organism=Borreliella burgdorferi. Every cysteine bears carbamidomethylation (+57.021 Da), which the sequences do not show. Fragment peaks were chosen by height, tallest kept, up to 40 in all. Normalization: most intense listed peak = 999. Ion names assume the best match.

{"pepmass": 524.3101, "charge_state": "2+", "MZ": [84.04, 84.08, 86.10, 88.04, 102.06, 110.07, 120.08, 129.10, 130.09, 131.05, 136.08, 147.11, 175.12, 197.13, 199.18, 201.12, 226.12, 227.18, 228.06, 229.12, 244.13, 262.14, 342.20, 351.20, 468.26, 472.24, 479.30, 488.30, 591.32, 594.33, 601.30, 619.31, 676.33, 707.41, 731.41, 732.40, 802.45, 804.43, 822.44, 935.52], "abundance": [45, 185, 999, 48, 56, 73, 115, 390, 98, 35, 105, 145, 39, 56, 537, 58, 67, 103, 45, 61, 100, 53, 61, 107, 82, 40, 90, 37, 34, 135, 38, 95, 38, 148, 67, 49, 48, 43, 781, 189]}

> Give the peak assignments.
147.11 is y1, 351.20 is y3, 479.30 is y4, 229.12 is b2, 342.20 is b3, 129.10 is y1-18, 130.09 is y1-17, 201.12 is a2, 84.08 is K-17 immonium, 86.10 is L/I immonium, 120.08 is F immonium

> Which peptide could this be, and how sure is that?
[Acetyl]-VSINIKFGK
Confidence in the match: 90%

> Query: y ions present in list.
y1, y3 and y4.

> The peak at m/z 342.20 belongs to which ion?
The ion at m/z 342.20 is b3, corresponding to the first 3 residues (VSI), charge 1+.